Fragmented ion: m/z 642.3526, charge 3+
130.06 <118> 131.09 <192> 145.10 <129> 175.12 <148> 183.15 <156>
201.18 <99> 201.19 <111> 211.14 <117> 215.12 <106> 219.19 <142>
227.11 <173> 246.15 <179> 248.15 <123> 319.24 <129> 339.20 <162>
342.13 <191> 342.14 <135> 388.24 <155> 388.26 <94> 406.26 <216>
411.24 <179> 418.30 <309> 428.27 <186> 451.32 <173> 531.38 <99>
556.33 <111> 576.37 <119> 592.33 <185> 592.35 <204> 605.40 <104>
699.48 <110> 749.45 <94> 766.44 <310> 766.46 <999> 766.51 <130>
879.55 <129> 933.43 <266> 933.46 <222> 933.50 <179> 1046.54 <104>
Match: [+304.2054]-TWPEDILPLQPVGR (high, 99%)
Formula: C82[13C]7H141N22[15N]O24 | Calculated mass: 1924.0725 Da | Mass error: -19.0 ppm | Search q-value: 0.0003 | Observed mass: 1924.036 Da
Peak assignments:
130.06 <118>[unknown] 131.09 <192>[unknown] 145.10 <129>[unknown] 175.12 <148>[y1] 183.15 <156>[unknown]
201.18 <99>[unknown] 201.19 <111>[unknown] 211.14 <117>[unknown] 215.12 <106>[y2-NH3] 219.19 <142>[unknown]
227.11 <173>[unknown] 246.15 <179>[unknown] 248.15 <123>[unknown] 319.24 <129>[unknown] 339.20 <162>[int. PLQ]
342.13 <191>[unknown] 342.14 <135>[unknown] 388.24 <155>[unknown] 388.26 <94>[unknown] 406.26 <216>[b1]
411.24 <179>[y4-NH3] 418.30 <309>[unknown] 428.27 <186>[y4] 451.32 <173>[unknown] 531.38 <99>[unknown]
556.33 <111>[y5] 576.37 <119>[unknown] 592.33 <185>[unknown] 592.35 <204>[b2] 605.40 <104>[unknown]
699.48 <110>[unknown] 749.45 <94>[y7-NH3] 766.44 <310>[unknown] 766.46 <999>[y7] 766.51 <130>[unknown]
879.55 <129>[y8] 933.43 <266>[unknown] 933.46 <222>[b5] 933.50 <179>[unknown] 1046.54 <104>[b6]

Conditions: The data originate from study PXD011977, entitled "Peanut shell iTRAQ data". The specimen is from Arachis hypogaea. iTRAQ-labelled peptides pooled, fractionated by high-pH (pH 9.8) reversed-phase HPLC on a Prominence system, fractions analysed on a TripleTOF 5600. Proteins were digested with trypsin. Instrument used: TripleTOF 5600.